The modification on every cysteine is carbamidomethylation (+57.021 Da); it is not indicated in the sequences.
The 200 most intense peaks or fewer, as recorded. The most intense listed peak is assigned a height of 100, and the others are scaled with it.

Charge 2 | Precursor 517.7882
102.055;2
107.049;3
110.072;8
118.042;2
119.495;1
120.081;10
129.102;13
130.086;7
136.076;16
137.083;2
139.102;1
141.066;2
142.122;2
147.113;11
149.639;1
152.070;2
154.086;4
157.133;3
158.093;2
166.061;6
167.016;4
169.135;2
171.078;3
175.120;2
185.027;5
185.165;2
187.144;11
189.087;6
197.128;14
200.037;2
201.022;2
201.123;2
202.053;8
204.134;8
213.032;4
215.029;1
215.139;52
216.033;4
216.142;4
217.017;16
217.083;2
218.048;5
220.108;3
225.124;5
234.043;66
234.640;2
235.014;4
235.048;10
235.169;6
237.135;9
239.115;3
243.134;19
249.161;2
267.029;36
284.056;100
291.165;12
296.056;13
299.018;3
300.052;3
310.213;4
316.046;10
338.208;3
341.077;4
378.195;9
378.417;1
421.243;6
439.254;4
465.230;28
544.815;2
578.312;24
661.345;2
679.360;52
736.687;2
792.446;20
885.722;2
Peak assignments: y1 (147.113), y2 (204.134), y3 (291.165), y4 (378.195), y5 (465.230), y6 (578.312), y7 (679.360), y8 (792.446), b2 (243.134), y1-H2O (129.102), y1-NH3 (130.086), y7-H2O (661.345), b2-H2O (225.124), b3-H2O (338.208), b4-H2O (439.254), a1 (102.055), a2 (215.139), a2 M+1 (216.142)
Match: ELITLSSSGK
Match probability: 0.99
Chemical formula: C44H79N11O17
Theoretical neutral mass: 1033.5655 Da
Mass error: -3.6 ppm
Source protein: Apolipoprotein B-100 (apoba, A0A8N7T7N7)
Residues: 320-329
Taxon: Danio rerio
Stretches of unproven order: E1-L2

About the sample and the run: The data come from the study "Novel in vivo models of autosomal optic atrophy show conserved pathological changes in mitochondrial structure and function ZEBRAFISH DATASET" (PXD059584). Species: Danio rerio. 25 larval heads lysed in LYSE buffer with beads and sonication; iST kit (PreOmics) digestion; C18 nano-LC (Ultimate 3000 RSLCnano) on Q Exactive, HCD; MaxQuant label-free quantification. The proteins underwent trypsin digestion. Instrument of acquisition: Q Exactive. The peak lists were processed by MaxQuant, which moves fragments of known charge to their 1+ m/z.